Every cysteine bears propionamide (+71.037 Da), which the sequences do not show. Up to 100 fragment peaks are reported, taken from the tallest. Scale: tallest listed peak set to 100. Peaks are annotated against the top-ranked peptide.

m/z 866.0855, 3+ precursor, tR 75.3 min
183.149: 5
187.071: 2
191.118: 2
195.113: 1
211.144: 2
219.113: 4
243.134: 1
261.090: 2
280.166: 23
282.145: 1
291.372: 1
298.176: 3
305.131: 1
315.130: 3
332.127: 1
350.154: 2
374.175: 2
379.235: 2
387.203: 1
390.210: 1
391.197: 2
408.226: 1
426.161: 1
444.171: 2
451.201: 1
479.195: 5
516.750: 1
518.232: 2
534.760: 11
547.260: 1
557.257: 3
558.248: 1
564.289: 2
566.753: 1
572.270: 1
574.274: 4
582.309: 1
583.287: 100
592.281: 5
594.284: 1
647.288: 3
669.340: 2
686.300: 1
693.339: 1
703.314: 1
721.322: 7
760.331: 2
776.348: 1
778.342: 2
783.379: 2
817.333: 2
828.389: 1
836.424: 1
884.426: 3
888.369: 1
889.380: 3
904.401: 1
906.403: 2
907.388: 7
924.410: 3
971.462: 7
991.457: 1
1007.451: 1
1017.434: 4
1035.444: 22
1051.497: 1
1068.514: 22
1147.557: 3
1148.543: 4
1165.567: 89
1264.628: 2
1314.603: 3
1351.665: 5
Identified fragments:
m/z 582.31: y4
m/z 669.34: y5
m/z 783.38: y6
m/z 884.43: y7
m/z 971.46: y8
m/z 1068.51: y9
m/z 534.76: y9²⁺
m/z 1165.57: y10
m/z 583.29: y10²⁺
m/z 1264.63: y11
m/z 1351.67: y12
m/z 219.11: b2
m/z 350.15: b3
m/z 479.20: b4
m/z 592.28: b5
m/z 721.32: b6
m/z 778.34: b7
m/z 907.39: b8
m/z 1035.44: b9
m/z 1147.56: y10-H2O
m/z 1148.54: y10-NH3
m/z 836.42: y15-H2O²⁺
m/z 574.27: b5-H2O
m/z 703.31: b6-H2O
m/z 760.33: b7-H2O
m/z 889.38: b8-H2O
m/z 1017.43: b9-H2O
m/z 1314.60: b12-H2O
m/z 191.12: a2
m/z 451.20: a4
m/z 564.29: a5
m/z 1007.45: a9
m/z 183.15: internal-PL-CO
m/z 187.07: internal-EG
m/z 195.11: internal-PP
m/z 211.14: internal-PL
m/z 243.13: internal-EL
m/z 261.09: internal-ME
m/z 280.17: internal-PLS-H2O
m/z 282.15: internal-PPS
m/z 298.18: internal-PLS
m/z 315.13: internal-GEQ
m/z 332.13: internal-AME
m/z 374.18: internal-MEL
m/z 444.17: internal-EGEQ
Suggested sequence: FAMELEGEQPLSVPPSTNSMLYR
Conf.: 0.99
Mods: none; Elemental formula: C114H178N28O37S2; Theoretical neutral mass: 2595.2349 Da; Bonds covered: 17 of 22; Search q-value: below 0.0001; Protein match: Delta-1-pyrroline-5-carboxylate dehydrogenase, mitochondrial (ALDH4A1, A7YWE4); Protein positions: 176-198; Taxon: Bos taurus; Order not shown by the fragments: F1-A2, P10-L11, M20-R23

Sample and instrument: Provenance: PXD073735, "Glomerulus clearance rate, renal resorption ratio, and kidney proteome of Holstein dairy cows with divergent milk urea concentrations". Sample species: Bos taurus. Recorded for this sample: strain: German Holstein; material: kidney cortex and medulla; medium: total mixed ration, 15% crude protein. The protease here was trypsin. MS/MS acquired on Q Exactive HF.